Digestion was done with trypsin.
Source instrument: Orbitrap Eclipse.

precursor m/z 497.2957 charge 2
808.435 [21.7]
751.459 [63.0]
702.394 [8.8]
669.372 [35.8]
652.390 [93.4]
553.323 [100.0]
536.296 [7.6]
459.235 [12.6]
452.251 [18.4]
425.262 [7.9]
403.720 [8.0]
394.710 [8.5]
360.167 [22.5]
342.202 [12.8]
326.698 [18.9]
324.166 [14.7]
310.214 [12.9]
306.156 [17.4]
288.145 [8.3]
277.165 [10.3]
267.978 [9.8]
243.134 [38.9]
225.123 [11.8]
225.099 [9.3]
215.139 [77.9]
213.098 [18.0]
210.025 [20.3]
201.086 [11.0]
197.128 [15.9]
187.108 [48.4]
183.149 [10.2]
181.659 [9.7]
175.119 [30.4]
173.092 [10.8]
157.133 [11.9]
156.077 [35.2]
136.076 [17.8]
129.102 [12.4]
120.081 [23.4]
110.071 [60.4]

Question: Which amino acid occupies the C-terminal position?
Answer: Arginine (R).

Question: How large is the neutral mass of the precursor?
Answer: Multiplying (m/z − 1.00728) by 2 gives a neutral mass of 992.577 Da.

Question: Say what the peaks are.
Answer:
y1	175.119
y3	425.262
y5	553.323
y5++	277.165
y6	652.390
y6++	326.698
y7	751.459
b2	243.134
b3	342.202
y5-NH3	536.296
b2-H2O	225.123
a2	215.139
immonium H	110.071

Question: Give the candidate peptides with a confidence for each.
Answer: EIVVGAHLR, probability 99%